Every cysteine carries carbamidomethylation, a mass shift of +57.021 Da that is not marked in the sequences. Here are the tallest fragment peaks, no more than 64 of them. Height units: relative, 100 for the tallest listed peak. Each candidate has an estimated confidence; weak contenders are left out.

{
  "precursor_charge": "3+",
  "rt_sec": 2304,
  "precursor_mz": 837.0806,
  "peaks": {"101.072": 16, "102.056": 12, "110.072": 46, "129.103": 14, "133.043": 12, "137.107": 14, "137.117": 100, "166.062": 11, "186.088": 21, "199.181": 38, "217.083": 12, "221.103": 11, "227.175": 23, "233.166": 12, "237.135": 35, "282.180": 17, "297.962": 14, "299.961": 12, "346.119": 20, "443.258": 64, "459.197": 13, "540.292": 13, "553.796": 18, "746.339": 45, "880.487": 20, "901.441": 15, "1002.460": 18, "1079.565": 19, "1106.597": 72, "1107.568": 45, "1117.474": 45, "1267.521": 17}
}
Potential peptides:
1) GQCIIHAENDEK[Label:13C(6)15N(2)]PEGLSPNLNR[Label:13C(6)15N(4)] - probable, 90%
Modifications: a heavy SILAC label on K12 and a heavy SILAC label on R22
Monoisotopic mass: 2508.2146 Da
Bonds covered: 5 of 21
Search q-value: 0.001
Precursor neutral mass: 2508.220 Da
Residues the ladder does not order: G1-Q2, I5-K12, P13-E14, G15-R22
Labelled peaks: {"101.072": "immonium Q", "102.056": "immonium E", "110.072": "immonium H", "133.043": "immonium C(cam)", "186.088": "b2", "346.119": "b3", "459.197": "b4", "553.796": "y10 2+", "880.487": "y8"}

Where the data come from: Recorded for this sample: organism: Homo sapiens; hepatitis C virus; strain: Huh7.5; material: cell lysate streptavidin pull-down; extract: biotinylated proteins, streptavidin enrichment, in-gel trypsin digest. Proteolysis: trypsin. Recorded with HCD fragmentation (instrument: Q Exactive).